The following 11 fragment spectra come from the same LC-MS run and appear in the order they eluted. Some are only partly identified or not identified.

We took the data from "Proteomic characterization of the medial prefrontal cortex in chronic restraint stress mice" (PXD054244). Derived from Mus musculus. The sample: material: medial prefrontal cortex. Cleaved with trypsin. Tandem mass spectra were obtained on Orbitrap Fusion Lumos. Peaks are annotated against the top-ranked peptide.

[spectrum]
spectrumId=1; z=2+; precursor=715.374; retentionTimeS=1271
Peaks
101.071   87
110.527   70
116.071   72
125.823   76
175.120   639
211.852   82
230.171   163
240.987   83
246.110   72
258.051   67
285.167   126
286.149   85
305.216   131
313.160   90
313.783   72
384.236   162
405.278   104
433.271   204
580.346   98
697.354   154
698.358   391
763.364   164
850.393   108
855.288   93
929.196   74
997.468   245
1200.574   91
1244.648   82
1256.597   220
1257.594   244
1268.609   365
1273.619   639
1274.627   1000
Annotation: 175.120 [y1 +R], 763.364 [y7], 850.393 [y8 +S], 997.468 [y9 +F], 433.271 [b1 +(tmtpro)-Q], 580.346 [b2 +F], 285.167 [y2-H2O], 286.149 [y2-NH3], 405.278 [a1], 246.110 [int SSA], 101.071 [immonium Q], 305.216 [intact tag]
Best candidate: (tmtpro)-QFSSASSQQR [0.80]

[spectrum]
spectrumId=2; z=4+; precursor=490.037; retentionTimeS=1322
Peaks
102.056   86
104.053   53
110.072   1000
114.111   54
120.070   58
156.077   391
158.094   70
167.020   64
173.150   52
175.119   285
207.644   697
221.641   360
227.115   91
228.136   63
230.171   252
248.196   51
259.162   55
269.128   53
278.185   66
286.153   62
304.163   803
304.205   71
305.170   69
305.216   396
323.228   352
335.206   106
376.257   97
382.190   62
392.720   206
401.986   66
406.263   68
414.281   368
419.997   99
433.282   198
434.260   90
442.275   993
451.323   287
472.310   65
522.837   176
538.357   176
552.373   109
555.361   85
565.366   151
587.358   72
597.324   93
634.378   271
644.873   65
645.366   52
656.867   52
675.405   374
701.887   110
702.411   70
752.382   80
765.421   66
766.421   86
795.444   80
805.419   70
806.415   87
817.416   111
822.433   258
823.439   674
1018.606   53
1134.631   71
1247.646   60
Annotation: 451.323 [y1 +K(tmtpro)], 538.357 [y2 +S], 644.873 [y8++], 701.887 [y9++ +N], 442.275 [b1 +(tmtpro)-H], 221.641 [b1++], 555.361 [b2 +I], 278.185 [b2++], 335.206 [b3++ +N], 414.281 [a1], 102.056 [immonium E], 110.072 [immonium H], 305.216 [intact tag]
Best candidate: (tmtpro)-HINHRSLEQSK(tmtpro) [0.60]

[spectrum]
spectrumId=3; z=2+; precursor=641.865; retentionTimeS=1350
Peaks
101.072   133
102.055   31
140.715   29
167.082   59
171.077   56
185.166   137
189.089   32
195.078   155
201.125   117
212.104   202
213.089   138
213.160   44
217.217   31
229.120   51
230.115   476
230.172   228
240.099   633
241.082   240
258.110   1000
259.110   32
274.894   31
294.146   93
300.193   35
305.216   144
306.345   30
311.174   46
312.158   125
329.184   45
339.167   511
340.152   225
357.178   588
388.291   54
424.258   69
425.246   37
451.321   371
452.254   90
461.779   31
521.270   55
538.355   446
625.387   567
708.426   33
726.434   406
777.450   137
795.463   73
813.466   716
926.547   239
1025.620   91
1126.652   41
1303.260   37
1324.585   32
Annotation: 451.321 [y1 +K(tmtpro)], 538.355 [y2 +S], 625.387 [y3 +S], 1025.620 [y6 +RFP], 1126.652 [y7 +T], 258.110 [b2 +(ac)-NT], 240.099 [b2-H2O], 241.082 [b2-NH3], 230.115 [a2], 305.216 [intact tag]
Best candidate: (ac)-NTRFPSSK(tmtpro) [0.30]

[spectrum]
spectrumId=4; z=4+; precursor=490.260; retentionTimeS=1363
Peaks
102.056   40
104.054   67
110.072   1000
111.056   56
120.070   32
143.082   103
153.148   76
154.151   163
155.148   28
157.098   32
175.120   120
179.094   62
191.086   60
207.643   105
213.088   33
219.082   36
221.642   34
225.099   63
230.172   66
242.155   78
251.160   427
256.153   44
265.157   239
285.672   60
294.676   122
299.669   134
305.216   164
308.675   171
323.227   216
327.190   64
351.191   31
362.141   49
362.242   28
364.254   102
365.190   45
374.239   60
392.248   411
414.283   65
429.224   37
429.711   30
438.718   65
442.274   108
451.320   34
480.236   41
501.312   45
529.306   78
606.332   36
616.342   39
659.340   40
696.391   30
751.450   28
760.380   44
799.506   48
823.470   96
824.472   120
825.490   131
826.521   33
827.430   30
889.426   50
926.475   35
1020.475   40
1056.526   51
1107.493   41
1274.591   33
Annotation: no assignments
Best candidate: no reliable match

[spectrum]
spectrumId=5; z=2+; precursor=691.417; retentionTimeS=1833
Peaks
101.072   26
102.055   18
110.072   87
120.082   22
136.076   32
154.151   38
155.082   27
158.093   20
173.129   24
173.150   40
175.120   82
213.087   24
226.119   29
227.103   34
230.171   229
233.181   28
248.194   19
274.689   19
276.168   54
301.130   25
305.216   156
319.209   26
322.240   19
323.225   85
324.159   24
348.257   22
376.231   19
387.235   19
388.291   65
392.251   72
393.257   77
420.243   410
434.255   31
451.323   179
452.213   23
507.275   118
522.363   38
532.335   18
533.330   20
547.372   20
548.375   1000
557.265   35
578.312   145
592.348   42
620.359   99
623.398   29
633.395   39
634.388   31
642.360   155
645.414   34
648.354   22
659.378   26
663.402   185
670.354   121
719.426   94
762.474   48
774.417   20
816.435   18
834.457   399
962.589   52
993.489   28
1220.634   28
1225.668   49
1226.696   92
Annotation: no assignments
Best candidate: unknown

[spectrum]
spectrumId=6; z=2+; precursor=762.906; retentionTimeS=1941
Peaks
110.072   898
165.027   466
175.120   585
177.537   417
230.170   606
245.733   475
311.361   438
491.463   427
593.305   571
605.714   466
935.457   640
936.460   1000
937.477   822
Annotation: no assignments
Best candidate: no peptide assigned

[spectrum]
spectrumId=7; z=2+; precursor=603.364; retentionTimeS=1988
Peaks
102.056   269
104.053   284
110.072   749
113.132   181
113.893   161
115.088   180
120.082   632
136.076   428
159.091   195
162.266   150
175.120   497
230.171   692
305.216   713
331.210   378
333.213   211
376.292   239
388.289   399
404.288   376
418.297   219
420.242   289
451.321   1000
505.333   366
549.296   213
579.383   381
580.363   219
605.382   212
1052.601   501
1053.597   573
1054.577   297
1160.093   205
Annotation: no assignments
Best candidate: not identified

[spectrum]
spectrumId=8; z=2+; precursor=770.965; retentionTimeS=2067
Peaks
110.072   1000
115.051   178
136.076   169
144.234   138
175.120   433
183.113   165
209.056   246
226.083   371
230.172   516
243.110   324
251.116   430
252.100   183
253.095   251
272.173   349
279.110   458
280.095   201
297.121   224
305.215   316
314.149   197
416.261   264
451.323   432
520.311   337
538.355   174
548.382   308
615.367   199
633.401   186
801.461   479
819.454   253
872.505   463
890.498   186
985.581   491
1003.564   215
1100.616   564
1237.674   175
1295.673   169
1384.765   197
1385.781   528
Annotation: 451.323 [y1 +K(tmtpro)], 538.355 [y2 +S], 520.311 [b2 +(tmtpro)-SQ], 633.401 [b3 +L], 819.454 [b5 +EG], 890.498 [b6 +A], 1003.564 [b7 +L], 801.461 [b5-H2O], 985.581 [b7-H2O], 305.215 [intact tag]
Best candidate: (tmtpro)-SQLEGALSK(tmtpro) [0.80]

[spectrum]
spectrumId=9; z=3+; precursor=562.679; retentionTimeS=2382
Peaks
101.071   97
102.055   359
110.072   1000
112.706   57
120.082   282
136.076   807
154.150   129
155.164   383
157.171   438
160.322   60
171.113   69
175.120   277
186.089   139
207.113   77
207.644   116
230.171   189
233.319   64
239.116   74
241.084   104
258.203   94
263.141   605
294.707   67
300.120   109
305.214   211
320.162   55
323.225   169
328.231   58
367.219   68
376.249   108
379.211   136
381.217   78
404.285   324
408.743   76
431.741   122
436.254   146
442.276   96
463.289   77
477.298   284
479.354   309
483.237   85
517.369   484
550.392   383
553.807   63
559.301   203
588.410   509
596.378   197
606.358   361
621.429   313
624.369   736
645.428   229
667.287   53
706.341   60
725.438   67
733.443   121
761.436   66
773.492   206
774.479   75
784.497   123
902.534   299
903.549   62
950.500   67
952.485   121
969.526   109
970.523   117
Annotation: no assignments
Best candidate: unassigned

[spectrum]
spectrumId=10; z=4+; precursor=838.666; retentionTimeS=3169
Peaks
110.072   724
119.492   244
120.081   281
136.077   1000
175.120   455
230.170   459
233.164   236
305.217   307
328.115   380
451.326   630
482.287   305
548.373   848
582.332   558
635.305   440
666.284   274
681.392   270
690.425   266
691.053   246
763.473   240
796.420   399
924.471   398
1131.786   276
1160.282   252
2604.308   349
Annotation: 451.326 [y1 +K(tmtpro)], 548.373 [y2 +P], 582.332 [b2 +(tmtpro)-NY], 681.392 [b3 +V], 796.420 [b4 +D], 924.471 [b5 +Q], 110.072 [immonium H], 136.077 [immonium Y], 305.217 [intact tag]
Best candidate: (tmtpro)-NYVDQYSEVC(cam)VQMLMHMDQQPK(tmtpro) [0.90]
Calculated monoisotopic mass: 3350.6053 Da; Cleavages seen: 6 of 21; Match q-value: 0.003; Residues the ladder does not order: N1-Y2, Y6-Q20

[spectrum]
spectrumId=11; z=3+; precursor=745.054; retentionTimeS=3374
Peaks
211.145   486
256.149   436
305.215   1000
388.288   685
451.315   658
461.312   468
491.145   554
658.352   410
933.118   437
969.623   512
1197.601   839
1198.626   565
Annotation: no assignments
Best candidate: unassigned